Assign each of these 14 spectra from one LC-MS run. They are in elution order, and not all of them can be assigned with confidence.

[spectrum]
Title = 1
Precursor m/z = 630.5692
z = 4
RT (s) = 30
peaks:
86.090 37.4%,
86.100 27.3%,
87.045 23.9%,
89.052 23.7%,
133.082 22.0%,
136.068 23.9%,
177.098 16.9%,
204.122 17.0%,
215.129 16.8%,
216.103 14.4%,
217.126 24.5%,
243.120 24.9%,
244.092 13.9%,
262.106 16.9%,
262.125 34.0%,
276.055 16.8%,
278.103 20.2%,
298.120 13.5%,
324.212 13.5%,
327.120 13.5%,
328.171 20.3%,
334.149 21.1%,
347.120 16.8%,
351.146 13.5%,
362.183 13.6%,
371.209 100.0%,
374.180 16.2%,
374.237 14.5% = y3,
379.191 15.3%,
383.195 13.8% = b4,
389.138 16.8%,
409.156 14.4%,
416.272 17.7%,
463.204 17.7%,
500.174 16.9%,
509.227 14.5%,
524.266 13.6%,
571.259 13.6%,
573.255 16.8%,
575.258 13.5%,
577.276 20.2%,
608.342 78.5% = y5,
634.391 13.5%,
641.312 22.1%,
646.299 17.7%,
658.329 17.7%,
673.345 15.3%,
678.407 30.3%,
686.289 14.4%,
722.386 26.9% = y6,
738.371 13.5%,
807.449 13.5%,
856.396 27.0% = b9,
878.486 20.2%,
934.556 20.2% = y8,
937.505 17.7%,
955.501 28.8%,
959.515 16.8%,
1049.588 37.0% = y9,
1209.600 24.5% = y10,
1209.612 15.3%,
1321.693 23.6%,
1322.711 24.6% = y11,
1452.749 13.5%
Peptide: IGPN(+0.98)ASVSEVLELC(+57.02)DVLNPHNIK 0.50; else IGPNASVSEVLELC(+57.02)DVLNPHNIK at M+1 0.10; else IGPNASVSEVLELC(+57.02)DVLNPHNLK at M+1 0.10; else anything else 0.30

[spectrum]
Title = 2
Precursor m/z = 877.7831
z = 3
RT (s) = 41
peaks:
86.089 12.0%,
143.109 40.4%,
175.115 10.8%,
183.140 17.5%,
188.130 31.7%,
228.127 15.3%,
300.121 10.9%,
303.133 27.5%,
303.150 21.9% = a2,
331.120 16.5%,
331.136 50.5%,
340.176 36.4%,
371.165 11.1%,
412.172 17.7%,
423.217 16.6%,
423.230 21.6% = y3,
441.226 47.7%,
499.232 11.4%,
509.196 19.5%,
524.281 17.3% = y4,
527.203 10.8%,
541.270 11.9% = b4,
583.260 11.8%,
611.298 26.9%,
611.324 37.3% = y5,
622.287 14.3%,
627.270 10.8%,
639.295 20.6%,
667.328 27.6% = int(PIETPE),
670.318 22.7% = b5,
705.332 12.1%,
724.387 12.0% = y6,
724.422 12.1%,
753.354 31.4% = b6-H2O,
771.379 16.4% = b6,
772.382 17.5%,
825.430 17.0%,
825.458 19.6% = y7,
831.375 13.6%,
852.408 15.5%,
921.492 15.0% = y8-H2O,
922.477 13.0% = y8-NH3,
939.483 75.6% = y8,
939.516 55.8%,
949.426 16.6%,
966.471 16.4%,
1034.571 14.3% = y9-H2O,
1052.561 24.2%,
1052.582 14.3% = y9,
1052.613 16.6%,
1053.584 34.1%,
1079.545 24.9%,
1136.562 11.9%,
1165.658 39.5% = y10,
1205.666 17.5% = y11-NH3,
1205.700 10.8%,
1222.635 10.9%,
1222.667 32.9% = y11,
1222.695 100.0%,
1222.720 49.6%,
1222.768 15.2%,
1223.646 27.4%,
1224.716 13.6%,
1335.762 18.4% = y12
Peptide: (+57.02)-IC(+57.02)PIETPEGQNIGLINTLSTFTR 0.35; else (+57.02)-IC(+57.02)PIETPEGQNIGLLNTLSTFTR 0.35; else anything else 0.30

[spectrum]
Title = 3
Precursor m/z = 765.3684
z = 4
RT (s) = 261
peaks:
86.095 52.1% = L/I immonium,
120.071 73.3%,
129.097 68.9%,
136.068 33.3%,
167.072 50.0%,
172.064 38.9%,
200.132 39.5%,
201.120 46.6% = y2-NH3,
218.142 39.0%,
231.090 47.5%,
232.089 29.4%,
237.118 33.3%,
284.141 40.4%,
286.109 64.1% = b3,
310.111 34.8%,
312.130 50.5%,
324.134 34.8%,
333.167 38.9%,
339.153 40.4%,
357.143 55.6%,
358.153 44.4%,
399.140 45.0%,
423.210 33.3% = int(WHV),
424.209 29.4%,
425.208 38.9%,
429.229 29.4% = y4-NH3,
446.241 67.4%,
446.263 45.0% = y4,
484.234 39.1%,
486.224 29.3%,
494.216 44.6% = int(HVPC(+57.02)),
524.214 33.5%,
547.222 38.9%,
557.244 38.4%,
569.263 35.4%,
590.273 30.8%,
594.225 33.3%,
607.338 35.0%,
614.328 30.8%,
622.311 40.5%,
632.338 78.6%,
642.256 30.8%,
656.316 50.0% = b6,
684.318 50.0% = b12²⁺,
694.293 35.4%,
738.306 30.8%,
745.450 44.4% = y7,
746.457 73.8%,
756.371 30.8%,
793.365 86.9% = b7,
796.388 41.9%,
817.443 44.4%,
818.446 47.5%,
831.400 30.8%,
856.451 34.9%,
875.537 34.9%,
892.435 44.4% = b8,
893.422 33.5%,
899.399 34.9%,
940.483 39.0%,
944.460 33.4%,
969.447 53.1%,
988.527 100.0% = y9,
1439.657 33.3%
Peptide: (+57.02)-GGNAIWHVPC(+57.02)FAAFPSATENELSVLDAK 0.35; else anything else 0.65

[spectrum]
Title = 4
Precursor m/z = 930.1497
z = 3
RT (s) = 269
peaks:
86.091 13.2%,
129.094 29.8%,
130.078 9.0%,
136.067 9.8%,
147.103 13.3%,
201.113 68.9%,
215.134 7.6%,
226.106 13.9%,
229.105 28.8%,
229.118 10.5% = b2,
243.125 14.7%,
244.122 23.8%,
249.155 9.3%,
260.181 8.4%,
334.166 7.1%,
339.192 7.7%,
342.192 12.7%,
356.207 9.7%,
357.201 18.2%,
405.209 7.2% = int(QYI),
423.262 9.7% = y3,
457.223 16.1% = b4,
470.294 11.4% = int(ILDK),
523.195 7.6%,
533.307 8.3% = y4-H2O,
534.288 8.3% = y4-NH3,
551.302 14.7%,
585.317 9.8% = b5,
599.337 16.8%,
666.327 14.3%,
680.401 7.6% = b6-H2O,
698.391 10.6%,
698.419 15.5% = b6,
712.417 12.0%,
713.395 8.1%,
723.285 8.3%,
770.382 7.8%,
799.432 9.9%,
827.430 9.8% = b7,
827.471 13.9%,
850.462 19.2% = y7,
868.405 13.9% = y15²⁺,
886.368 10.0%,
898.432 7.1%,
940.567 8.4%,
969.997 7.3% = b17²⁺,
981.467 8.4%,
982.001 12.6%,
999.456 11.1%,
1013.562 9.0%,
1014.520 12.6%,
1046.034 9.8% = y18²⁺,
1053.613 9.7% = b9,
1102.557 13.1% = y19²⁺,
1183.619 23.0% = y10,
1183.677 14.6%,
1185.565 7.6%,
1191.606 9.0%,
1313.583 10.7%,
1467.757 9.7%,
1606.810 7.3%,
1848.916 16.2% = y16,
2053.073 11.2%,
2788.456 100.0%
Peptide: DILDKIELIGNEN(+0.98)HGLYLADQYIK 0.40; else DILDKIELIGN(+0.98)ENHGLYLADQYIK 0.35; else anything else 0.25

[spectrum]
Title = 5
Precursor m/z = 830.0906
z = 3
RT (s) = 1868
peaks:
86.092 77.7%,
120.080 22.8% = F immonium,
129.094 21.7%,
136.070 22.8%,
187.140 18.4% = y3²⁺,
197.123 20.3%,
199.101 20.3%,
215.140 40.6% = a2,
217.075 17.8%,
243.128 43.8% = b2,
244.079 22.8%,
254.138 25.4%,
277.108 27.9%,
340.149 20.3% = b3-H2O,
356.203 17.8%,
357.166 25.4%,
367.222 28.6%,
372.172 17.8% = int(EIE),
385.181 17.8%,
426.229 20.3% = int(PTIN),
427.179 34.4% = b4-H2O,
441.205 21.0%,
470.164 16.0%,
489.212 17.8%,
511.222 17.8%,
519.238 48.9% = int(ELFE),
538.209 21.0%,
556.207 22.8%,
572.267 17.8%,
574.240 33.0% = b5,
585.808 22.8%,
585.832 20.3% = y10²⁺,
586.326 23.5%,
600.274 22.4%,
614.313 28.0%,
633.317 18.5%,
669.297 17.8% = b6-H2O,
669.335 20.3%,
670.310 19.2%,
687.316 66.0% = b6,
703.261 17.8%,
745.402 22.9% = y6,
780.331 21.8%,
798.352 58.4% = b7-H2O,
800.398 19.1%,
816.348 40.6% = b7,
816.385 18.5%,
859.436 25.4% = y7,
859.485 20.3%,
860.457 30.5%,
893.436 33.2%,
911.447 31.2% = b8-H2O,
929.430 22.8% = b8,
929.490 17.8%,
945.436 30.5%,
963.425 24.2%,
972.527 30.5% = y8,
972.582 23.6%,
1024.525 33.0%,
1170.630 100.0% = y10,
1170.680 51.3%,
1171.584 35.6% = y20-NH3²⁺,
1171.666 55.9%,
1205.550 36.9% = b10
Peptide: EIDSEIELFEIPTINEN(+0.98)QIIK 0.35; else EIDSEIELFEIPTINENQ(+0.98)IIK 0.10; else anything else 0.55

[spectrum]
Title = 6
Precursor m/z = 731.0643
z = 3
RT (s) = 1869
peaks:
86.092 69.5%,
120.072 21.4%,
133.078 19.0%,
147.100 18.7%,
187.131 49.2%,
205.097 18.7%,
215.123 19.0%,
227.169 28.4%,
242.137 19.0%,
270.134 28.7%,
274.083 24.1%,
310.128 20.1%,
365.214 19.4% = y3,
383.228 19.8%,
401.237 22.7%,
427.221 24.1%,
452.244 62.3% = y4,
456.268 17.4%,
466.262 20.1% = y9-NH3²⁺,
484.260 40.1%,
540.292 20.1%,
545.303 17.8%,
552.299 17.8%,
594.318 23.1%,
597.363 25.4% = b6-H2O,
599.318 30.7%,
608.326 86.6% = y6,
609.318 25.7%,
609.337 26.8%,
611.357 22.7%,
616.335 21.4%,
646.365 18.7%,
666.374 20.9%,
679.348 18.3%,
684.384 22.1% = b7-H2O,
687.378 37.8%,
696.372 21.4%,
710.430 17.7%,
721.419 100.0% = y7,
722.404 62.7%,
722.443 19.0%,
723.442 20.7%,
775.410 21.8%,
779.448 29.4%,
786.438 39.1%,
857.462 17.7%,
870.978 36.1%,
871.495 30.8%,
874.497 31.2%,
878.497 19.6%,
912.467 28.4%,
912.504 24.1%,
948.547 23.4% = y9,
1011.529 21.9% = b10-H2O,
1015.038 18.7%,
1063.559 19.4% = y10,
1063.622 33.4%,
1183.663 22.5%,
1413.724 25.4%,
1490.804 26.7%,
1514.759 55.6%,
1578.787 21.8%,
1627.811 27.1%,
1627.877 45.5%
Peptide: TLSSLLSPTEVN(+0.98)NLLGVSAFK 0.70; else TLSSLLSPTEVNNLLGVSAFK at M+1 0.10; else anything else 0.20

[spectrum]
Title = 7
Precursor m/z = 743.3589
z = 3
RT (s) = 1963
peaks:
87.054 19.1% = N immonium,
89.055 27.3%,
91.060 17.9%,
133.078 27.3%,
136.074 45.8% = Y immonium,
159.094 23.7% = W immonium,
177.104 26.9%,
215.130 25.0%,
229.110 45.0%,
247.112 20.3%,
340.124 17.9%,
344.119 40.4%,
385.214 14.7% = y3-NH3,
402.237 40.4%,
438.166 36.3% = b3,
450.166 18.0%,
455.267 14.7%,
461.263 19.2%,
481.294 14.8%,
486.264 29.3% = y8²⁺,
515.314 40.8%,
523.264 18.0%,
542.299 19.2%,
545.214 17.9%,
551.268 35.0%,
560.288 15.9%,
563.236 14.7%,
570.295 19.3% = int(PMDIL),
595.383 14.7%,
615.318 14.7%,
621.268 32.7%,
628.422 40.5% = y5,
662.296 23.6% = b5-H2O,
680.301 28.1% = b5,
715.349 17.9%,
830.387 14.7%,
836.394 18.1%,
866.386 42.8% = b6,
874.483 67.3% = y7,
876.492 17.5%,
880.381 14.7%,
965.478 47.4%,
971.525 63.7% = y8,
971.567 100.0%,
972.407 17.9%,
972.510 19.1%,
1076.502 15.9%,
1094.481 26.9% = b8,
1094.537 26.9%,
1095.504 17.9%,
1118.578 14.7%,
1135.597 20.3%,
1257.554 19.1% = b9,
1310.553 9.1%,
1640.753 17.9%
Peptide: ENH(+57.02)LEWVEYPMDILLNR 0.15; else (+57.02)-ENHLEWVEYPMDILLNR 0.10; else (+57.02)-ENHLEWVEYPMDILINR 0.10; else anything else 0.65

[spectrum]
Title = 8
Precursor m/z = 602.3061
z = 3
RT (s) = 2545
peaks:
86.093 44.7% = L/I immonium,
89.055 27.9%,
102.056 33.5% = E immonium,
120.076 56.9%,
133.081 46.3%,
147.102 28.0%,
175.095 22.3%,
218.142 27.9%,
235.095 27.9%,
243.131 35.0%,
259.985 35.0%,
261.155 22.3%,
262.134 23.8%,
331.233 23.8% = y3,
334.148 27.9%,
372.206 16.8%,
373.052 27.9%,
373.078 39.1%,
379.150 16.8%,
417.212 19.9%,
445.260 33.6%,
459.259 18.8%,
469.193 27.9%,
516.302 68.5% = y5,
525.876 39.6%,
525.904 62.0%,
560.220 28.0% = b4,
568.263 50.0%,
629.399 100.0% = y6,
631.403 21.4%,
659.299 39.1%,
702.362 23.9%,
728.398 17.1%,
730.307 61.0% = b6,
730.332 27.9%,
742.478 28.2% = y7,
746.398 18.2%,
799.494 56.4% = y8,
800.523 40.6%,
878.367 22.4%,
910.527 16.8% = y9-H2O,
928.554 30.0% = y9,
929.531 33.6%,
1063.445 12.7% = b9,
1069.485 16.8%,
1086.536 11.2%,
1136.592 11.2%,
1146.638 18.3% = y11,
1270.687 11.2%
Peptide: (+57.02)-NVEC(+57.02)VAFEGLLANLAK 0.60; else NVE(+57.02)C(+57.02)VAFEGLLANLAK 0.10; else anything else 0.30

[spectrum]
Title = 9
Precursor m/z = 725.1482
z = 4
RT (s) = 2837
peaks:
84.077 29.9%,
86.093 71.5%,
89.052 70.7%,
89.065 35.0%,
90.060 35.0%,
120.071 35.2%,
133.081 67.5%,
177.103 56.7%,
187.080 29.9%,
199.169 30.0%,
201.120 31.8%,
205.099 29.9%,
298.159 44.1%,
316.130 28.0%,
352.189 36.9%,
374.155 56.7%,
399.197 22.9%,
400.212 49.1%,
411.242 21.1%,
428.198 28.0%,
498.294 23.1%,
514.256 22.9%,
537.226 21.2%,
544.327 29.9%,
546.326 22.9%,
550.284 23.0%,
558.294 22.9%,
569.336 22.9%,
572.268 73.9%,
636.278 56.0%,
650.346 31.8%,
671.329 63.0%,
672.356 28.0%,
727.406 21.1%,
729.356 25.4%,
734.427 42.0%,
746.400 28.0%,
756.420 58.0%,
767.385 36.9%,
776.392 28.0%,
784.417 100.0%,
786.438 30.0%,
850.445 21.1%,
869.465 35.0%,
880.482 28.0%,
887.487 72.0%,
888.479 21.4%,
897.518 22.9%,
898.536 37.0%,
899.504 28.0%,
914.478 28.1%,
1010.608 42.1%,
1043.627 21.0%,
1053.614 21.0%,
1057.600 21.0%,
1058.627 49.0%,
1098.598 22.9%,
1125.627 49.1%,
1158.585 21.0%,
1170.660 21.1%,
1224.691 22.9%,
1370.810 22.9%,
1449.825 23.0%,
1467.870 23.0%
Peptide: not identified

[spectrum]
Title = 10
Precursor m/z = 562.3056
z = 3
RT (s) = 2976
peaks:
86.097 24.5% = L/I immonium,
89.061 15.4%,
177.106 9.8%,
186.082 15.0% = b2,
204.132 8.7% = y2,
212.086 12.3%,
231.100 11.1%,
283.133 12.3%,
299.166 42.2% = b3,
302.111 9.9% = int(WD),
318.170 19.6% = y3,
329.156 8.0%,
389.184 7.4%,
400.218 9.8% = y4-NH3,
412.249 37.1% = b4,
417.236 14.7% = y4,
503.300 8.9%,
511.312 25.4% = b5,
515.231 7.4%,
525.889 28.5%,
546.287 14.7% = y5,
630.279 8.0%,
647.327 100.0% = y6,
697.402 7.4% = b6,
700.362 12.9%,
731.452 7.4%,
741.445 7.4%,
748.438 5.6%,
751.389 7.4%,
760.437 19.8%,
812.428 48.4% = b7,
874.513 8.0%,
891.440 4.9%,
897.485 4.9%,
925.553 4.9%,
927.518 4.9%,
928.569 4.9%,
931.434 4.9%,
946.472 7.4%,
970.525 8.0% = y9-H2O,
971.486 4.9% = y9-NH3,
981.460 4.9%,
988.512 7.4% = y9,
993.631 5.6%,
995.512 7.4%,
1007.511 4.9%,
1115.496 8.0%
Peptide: (+57.02)-AGILVWDLITEVNGK 0.75; else anything else 0.25

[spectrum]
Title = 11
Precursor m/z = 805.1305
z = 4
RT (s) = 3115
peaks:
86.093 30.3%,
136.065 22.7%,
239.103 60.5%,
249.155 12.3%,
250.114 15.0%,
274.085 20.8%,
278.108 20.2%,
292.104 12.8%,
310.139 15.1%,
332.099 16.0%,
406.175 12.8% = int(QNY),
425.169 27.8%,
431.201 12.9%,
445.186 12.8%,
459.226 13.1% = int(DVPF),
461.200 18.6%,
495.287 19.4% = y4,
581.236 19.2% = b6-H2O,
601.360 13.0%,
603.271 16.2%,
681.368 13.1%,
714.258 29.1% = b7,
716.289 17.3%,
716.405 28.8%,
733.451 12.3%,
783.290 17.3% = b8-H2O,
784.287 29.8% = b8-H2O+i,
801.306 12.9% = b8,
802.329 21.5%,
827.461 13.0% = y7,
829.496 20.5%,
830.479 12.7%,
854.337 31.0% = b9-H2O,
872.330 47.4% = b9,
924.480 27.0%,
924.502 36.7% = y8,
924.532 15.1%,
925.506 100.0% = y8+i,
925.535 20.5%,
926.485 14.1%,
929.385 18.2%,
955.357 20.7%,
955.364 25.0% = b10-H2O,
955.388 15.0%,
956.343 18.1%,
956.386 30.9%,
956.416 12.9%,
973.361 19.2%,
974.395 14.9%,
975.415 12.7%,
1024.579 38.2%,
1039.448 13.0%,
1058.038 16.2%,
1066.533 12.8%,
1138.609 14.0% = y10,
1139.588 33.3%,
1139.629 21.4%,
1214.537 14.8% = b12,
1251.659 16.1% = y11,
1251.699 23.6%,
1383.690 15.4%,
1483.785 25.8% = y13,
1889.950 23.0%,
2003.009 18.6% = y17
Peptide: THADSSDSATLQNYIETMLDVPFGQYGKK at M+1 0.50; else THADSSDSATLQN(+0.98)YIETMLDVPFGQYGKK 0.15; else anything else 0.35

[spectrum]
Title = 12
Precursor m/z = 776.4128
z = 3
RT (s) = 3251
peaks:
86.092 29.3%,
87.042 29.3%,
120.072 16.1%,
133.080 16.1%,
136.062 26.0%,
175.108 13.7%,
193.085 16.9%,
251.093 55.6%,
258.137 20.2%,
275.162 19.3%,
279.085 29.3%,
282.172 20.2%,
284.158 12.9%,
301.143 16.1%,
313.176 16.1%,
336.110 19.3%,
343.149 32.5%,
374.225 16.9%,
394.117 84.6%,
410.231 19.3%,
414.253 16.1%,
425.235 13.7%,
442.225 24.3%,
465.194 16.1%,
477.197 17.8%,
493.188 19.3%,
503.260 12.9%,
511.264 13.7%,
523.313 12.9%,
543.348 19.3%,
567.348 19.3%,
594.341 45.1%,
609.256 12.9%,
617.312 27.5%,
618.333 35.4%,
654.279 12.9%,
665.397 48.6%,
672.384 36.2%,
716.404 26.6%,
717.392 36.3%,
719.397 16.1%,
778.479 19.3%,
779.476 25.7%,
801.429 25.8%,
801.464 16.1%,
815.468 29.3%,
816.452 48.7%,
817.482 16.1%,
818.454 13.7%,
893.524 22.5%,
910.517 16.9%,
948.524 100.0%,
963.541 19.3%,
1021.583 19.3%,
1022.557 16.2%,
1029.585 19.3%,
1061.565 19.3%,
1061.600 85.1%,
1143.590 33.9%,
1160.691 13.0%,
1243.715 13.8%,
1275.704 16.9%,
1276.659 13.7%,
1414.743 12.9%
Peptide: unassigned

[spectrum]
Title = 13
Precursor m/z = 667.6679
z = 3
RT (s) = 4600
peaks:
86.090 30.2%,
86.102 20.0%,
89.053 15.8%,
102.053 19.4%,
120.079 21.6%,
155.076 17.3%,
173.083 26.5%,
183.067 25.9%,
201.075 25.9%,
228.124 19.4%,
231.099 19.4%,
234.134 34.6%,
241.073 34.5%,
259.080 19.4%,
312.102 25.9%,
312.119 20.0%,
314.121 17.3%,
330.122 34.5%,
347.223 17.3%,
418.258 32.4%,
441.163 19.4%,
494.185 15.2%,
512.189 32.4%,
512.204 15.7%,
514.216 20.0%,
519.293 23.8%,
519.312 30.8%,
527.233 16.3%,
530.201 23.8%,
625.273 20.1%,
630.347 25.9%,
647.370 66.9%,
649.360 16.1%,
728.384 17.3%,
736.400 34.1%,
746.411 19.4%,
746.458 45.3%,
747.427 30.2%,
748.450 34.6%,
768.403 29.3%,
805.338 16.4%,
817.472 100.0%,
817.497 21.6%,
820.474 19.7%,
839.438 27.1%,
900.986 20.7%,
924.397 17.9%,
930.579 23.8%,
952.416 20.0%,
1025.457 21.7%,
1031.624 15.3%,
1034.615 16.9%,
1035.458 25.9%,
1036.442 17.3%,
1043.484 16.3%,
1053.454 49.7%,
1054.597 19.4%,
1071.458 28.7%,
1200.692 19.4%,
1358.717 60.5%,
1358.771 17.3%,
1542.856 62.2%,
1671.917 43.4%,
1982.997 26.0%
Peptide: not identified

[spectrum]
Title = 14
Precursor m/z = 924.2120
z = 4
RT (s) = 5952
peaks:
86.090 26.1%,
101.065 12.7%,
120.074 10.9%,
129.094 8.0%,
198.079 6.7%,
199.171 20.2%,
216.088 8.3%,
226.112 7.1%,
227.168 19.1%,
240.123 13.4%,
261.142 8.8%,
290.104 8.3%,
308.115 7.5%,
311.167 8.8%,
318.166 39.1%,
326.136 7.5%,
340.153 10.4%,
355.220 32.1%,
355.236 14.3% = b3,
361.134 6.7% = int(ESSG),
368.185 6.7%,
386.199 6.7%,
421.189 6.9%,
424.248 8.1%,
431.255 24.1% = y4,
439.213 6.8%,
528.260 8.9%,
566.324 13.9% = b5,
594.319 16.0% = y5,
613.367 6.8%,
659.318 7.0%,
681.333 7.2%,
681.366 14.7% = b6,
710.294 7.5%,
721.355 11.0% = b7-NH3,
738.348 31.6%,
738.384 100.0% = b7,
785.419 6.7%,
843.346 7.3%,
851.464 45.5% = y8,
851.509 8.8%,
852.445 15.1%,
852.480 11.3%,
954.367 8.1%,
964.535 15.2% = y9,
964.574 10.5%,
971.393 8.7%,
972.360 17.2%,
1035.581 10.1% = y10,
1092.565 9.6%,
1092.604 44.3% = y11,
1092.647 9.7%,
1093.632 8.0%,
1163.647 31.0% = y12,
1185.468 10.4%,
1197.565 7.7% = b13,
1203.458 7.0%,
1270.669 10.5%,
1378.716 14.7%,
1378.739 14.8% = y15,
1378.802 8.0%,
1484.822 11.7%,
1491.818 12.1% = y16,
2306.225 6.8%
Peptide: LIQPNN(+0.98)GGSGGSNESSGFGLGSAILGSAAGAILGSYIGNK 0.45; else LIQPNNGGSGGSNESSGFGLGSAILGSAAGAILGSYIGNK at M+1 0.20; else LIQPNNGGSGGSN(+0.98)ESSGFGLGSAILGSAAGAILGSYIGNK 0.10; else anything else 0.25

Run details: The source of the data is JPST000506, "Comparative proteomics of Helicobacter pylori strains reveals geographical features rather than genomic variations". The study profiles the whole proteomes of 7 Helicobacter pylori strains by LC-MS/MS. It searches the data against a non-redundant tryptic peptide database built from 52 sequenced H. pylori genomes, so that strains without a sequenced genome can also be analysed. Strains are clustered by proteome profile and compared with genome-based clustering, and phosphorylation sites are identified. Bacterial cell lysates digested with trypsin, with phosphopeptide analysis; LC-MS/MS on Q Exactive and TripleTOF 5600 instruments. Conditions of this sample: organism: Helicobacter pylori. The enzyme used for digestion was trypsin.